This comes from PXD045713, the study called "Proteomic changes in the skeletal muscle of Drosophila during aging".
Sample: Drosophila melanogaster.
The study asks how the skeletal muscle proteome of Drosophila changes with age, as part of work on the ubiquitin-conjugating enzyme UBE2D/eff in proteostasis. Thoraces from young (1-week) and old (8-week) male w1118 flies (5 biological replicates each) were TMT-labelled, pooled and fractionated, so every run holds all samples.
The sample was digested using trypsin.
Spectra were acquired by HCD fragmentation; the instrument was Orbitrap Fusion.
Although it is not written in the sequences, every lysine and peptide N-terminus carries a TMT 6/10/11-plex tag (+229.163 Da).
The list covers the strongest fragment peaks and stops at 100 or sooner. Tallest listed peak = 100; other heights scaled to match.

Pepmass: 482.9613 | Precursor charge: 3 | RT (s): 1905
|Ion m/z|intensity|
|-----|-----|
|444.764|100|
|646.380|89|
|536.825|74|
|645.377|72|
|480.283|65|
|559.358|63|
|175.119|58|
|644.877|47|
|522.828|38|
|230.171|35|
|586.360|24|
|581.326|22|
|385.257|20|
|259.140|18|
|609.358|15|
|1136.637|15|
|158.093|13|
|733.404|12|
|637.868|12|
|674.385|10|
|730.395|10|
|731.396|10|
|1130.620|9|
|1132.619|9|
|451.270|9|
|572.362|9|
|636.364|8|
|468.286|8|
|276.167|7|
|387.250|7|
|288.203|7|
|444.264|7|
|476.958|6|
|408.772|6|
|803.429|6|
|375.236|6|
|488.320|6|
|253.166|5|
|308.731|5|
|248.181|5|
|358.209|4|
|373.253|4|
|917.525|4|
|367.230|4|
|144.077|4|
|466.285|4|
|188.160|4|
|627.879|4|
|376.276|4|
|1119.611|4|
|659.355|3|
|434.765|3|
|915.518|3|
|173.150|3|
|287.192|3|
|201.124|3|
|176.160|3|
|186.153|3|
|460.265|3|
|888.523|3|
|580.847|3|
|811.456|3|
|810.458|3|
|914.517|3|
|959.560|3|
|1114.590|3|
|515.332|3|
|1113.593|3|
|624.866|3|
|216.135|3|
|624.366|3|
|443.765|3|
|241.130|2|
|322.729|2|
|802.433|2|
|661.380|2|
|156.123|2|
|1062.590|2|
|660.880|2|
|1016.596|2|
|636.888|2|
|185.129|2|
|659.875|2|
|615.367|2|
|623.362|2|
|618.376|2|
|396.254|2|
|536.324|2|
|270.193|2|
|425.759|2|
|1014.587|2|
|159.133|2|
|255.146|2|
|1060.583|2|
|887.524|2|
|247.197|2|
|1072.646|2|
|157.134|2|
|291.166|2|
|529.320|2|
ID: GKEDALVTR
Confidence: 0.99
Alternatives: none
Mods: only the fixed ones
Molecular formula: C57[13C]8H113N15[15N]2O19
Mass error: +0.9 ppm
Explained intensity: 48%
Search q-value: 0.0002
Protein match: rRNA 2'-O-methyltransferase fibrillarin (Fib, Q9W1V3)
Location: 126-134
Protein's organism: Drosophila melanogaster
Residues whose order the peaks leave open: none
Interpreted peaks: y1 +R at 175.12; y2 +T at 276.17; y3 +V at 375.24; y4 +L at 488.32; y5 +A at 559.36; y6 +D at 674.39; y7 +E at 803.43; y8²⁺ +K at 580.85; b1 +G at 287.19; b2²⁺ +K at 322.73; b3²⁺ +E at 387.25; b4 +D at 888.52; b4²⁺ at 444.76; b5 +A at 959.56; b5²⁺ at 480.28; b6 +L at 1072.65; b6²⁺ at 536.83; b7²⁺ +V at 586.36; b8²⁺ +T at 636.89; y1-NH3 at 158.09; y2-NH3 at 259.14; y3-NH3 at 358.21; b8-H2O²⁺ at 627.88; p-H2O³⁺ at 476.96; internal AL-CO at 157.13; internal AL at 185.13; internal VT at 201.12; intact tag at 230.17